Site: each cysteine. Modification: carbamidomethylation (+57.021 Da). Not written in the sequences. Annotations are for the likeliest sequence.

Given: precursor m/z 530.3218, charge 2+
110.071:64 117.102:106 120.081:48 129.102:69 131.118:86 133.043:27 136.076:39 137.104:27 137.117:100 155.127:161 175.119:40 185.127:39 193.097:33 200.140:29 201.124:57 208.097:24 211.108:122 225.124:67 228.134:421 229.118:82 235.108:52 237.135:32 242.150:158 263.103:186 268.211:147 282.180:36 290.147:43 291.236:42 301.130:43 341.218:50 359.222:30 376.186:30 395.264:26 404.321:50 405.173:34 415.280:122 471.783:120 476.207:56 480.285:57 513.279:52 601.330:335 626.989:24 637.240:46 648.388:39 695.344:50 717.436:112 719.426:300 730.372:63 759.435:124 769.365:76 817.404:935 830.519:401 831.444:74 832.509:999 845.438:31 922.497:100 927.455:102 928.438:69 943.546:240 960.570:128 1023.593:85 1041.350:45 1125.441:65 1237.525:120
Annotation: y1 +K(+8) (155.127), y2 +K(+8) (291.236), y3 +L (404.321), y5 +ED (648.388), y6 +A (719.426), y7 +L (832.509), y8 +Q (960.570), b2 +VQ (228.134), b3 +L (341.218), y1-H2O (137.117), y8-NH3 (943.546), y8-H2O^2+ (471.783), b2-NH3 (211.108), a2 (200.140)
Top candidate: VQLAEDLK(+8)K(+8)
Posterior probability: 99%
Calculated monoisotopic mass: 1058.6307 Da | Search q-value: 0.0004 | Protein: Dynamin-like GTPase OPA1, mitochondrial (OPA1, O60313) | Organism: Homo sapiens | Stretches of unproven order: E5-D6

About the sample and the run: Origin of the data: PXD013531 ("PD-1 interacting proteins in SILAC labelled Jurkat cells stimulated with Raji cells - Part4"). Species of origin: Homo sapiens. The study identifies proteins that interact with PD-1 in Jurkat T cells expressing Twin-Strep-tagged PD-1 after contact with SILAC heavy-labelled Raji B cells, expressing or lacking PD-L1, that present the superantigen SEE. Cells were analysed before stimulation and after 2 min of stimulation, in three independent replicates. Recorded for this sample: strain: Jurkat T cells with heavy-labelled Raji B cells; material: PD-1-OST affinity-purified complexes from cell lysate; extract: Strep-Tactin affinity purification. Digestion enzyme: trypsin. Source instrument: Orbitrap Fusion Lumos. Charge deconvolution was applied to those fragments whose charge was readable.